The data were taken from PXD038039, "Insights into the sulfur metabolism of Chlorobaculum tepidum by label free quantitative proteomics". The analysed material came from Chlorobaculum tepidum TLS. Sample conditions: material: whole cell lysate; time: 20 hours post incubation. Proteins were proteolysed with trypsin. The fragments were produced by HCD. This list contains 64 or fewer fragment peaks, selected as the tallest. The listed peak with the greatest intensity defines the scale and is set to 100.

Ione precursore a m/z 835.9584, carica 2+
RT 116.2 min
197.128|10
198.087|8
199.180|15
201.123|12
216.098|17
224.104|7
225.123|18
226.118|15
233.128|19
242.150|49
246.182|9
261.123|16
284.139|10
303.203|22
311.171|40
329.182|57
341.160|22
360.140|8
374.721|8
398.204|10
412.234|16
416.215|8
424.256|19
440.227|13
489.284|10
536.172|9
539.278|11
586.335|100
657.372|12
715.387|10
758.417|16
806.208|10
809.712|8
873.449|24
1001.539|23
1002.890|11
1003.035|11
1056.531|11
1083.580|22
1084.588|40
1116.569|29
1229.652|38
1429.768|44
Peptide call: IQSILDKDTAPWGVK - 99%
Mods: none
Elemental formula: C76H123N19O23
Theoretical neutral mass: 1669.9039 Da
Mass error: -1.0 ppm
Matched intensity: 70%
Cleavages seen: 12 of 14
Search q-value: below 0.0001
From protein: Protein QmcA (CT0796, Q8KE93)
Protein positions: 139-153
Measured neutral mass: 1669.902 Da
Stretches of unproven order: I1-Q2, V14-K15
Ion assignments:
y5	586.34
b3	329.18
b2	242.15
y13	1429.77
b3-H2O	311.17
y11	1229.65
y10	1116.57
y8	873.45
y9	1001.54
y3	303.20
int(PWG)	341.16
b4-H2O	424.26
b2-NH3	225.12
int(QS)	216.10
y7	758.42
int(PWGV)	440.23
y6	657.37
int(SI)	201.12
int(PW)	284.14
y4	489.28
y13^2+	715.39
y2	246.18
int(QS-H2O)	198.09
int(KDTA)	416.22